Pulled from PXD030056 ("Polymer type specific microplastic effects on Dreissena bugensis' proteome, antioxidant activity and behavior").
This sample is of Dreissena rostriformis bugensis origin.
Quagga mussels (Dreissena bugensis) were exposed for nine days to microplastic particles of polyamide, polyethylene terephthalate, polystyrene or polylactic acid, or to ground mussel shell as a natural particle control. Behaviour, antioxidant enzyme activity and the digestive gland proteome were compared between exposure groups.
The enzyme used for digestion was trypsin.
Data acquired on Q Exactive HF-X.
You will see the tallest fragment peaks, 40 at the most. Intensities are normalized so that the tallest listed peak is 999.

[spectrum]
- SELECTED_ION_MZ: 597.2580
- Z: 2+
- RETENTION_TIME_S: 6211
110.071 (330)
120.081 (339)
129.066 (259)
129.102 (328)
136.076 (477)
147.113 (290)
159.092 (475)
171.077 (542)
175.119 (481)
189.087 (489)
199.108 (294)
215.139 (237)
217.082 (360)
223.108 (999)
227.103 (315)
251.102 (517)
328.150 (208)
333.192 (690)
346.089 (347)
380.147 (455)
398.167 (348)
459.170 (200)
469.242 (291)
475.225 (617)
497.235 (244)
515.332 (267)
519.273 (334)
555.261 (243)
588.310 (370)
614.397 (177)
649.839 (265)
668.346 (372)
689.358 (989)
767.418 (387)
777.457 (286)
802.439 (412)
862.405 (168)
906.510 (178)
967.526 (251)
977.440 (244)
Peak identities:
- 147.11: y1
- 333.19: y2
- 519.27: y3
- 862.41: y6
- 977.44: y7
- 217.08: b2
- 129.10: y1-H2O
- 189.09: a2
- 346.09: int DDD
- 459.17: int DDDI
- 159.09: imm W
Putative peptide: TDDDDIWWK - 0.99
PTMs: none | Molecular formula: C54H72N12O19 | Monoisotopic mass: 1192.5037 Da | Share of listed intensity explained: 26% | Bonds covered: 5 of 8 | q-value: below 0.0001